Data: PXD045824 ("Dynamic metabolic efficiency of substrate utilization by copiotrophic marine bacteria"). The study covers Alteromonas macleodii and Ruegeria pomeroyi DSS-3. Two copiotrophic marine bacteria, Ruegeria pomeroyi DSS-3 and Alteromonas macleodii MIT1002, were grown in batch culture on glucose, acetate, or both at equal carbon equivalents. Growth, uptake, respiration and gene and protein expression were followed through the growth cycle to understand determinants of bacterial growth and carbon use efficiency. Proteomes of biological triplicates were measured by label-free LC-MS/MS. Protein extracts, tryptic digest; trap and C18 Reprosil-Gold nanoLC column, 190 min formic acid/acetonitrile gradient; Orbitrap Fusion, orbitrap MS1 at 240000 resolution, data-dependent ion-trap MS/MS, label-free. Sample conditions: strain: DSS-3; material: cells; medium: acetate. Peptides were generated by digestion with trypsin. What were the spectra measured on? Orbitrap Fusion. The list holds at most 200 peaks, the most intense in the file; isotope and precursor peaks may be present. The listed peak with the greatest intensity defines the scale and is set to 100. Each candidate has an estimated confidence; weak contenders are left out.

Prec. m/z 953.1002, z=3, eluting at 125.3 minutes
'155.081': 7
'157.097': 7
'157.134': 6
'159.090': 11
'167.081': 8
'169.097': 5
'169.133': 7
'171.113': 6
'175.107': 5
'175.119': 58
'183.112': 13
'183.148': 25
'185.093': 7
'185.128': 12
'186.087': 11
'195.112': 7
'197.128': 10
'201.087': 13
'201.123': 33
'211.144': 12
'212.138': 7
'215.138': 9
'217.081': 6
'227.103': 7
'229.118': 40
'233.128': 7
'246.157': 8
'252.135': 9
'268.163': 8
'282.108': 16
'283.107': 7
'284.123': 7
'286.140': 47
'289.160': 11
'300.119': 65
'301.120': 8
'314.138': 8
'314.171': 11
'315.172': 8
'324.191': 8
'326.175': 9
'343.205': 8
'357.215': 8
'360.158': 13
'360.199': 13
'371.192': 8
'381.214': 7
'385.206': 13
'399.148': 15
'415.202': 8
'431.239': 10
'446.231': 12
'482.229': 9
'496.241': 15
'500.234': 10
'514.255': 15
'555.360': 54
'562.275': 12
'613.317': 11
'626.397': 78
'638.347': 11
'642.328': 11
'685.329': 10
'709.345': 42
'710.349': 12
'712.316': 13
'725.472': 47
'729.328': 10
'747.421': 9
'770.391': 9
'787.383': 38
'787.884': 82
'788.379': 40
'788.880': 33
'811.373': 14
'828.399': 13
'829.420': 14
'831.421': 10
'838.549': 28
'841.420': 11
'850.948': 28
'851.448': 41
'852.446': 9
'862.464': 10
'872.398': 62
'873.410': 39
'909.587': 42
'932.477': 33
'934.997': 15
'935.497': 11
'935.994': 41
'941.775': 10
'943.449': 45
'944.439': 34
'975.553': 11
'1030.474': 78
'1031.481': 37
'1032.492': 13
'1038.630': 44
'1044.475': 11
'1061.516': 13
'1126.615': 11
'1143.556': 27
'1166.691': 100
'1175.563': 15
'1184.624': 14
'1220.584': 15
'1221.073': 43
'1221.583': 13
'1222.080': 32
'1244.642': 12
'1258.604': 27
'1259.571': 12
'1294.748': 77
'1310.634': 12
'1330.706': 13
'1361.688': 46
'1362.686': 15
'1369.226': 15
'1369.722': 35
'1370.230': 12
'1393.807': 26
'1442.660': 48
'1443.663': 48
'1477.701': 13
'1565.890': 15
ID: QWGPPYVTDAEGNPSDLSAYFMAANR
Chance of being right: 0.99
Alternatives: -
Mods: none; Chemical formula: C127H181N33O41S; Precursor error: -0.9 ppm; Intensity explained: 27%; Cleavages seen: 15 of 25; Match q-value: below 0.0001; Protein match: CAIB/BAIF family protein (SPO2886, Q5LPG2); Protein's organism: Ruegeria pomeroyi; Measured neutral mass: 2856.279 Da; Order not shown by the fragments: Q1-Y6, T8-D9, A10-N13, P14-S15
Peak identities:
175.119 → y_1
289.160 → y_2
360.199 → y_3
431.239 → y_4
562.275 → y_5
709.345 → y_6
872.398 → y_7
943.449 → y_8
1030.474 → y_9
1143.556 → y_10
1258.604 → y_11
1442.660 → y_13
729.328 → b_6
828.399 → b_7
1044.475 → b_9
712.316 → b_6-NH3
811.373 → b_7-NH3
252.135 → int GPP
282.108 → int PSD-H2O
300.119 → int PSD
500.234 → int PSDLS
159.090 → imm W
301.120 → int PSD 13C
710.349 → y_6 13C
1031.481 → y_9 13C
1032.492 → y_9 13C2
1443.663 → y_13 13C
Likely interfering peptide: EVLGDVQGAEALVAPLVAR (2+), giving b_2 229.118, y_2 246.157, y_5 555.360, b_6 613.317, y_6 626.397, y_8 838.549, y_9 909.587, y_10 1038.630, y_12 1166.691, y_13 1294.748, y_14 1393.807